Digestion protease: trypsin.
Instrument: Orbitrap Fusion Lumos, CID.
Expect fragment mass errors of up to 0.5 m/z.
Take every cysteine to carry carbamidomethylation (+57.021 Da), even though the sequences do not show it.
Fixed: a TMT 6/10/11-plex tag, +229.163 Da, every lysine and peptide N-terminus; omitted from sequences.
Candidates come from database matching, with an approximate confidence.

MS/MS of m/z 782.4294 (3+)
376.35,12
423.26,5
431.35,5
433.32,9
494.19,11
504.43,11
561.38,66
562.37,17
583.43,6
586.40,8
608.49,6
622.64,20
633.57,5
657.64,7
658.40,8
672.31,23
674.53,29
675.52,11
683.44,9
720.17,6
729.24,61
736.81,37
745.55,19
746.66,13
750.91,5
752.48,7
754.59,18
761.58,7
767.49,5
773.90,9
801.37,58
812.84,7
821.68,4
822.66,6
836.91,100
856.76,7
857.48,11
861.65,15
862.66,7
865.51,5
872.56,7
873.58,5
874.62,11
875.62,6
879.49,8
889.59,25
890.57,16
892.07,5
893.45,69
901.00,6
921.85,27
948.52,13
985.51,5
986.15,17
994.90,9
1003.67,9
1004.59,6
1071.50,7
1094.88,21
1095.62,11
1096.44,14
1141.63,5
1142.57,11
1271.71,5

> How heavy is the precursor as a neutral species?
(m/z − 1.00728) × 3 = 2344.266 Da.

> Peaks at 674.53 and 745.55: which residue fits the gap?
A gap of 71.02 fits alanine (A), residue mass 71.04.

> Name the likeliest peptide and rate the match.
* GRPYSVPPCVEEALGQK, 99%

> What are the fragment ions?
376.35 y1+; 504.43 y2+; 561.38 y3+; 674.53 y4+; 745.55 y5+; 874.62 y6+; 1003.67 y7+; 729.24 y11++; 889.59 b6+; 494.19 b7++; 622.64 b9++; 736.81 b11++; 801.37 b12++; 836.91 b13++; 893.45 b14++; 921.85 b15++; 857.48 y6-NH3+; 872.56 b6-NH3+; 562.37 y3+ 13C; 873.58 b6-NH3+ 13C; 875.62 y6+ 13C; 890.57 b6+ 13C; 1004.59 y7+ 13C

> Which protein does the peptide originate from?
Condensin-2 complex subunit H2 (NCAPH2, Q6IBW4), residues 334 to 350.